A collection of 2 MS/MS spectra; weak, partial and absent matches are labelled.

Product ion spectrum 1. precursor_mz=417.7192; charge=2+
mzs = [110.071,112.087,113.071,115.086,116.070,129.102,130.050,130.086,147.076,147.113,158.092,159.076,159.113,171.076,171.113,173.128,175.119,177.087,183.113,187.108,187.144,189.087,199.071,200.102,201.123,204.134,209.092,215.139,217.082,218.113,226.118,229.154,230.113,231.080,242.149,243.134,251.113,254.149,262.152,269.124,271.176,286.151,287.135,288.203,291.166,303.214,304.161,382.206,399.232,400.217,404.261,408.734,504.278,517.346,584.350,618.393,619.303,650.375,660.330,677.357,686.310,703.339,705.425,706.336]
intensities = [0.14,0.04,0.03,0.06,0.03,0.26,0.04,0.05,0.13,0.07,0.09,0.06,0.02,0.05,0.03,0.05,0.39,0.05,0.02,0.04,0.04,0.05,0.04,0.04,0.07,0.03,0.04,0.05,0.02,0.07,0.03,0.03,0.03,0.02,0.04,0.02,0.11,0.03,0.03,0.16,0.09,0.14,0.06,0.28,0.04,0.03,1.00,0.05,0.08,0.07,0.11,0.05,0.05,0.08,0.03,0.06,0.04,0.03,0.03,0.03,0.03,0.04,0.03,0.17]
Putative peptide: KSDLESR
Match probability: 0.75
Also possible: KSTDDIR (0.25)
Fragment ions, assuming the first: 175.12 y1 +R, 262.15 y2 +S, 504.28 y4 +LE, 619.30 y5 +D, 706.34 y6 +S, 158.09 y1-NH3, 112.09 imm(R-NH3)

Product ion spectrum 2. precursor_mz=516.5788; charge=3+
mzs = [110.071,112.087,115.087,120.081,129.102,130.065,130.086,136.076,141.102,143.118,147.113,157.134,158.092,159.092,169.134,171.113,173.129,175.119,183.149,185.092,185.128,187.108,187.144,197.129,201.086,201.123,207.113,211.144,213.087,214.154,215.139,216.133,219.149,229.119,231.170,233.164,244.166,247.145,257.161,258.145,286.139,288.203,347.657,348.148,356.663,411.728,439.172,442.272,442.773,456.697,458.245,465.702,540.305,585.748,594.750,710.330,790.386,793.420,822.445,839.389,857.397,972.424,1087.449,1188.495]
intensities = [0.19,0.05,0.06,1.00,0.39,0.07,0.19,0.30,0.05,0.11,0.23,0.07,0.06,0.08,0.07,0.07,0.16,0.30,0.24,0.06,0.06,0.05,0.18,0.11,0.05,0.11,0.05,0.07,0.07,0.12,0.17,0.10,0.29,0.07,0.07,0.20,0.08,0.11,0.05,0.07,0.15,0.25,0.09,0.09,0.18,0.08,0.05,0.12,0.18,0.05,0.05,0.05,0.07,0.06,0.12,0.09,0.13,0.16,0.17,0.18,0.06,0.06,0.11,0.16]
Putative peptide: VFITDDVHDMMPK
Match probability: 0.75
Fragment ions: 147.11 y1 +K, 244.17 y2 +P, 857.40 y7, 972.42 y8 +D, 1087.45 y9 +D, 1188.50 y10 +T, 594.75 y10 2+, 247.15 b2 +VF, 790.39 b7, 129.10 y1-H2O, 130.09 y1-NH3, 839.39 y7-H2O, 585.75 y10-H2O 2+, 219.15 a2, 110.07 imm(H), 120.08 imm(F)

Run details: Species sampled: Bos taurus. Experimental condition: material: rod outer segment membranes. Cleavage enzyme: trypsin. Data were collected with HCD fragmentation on Orbitrap Exploris 480.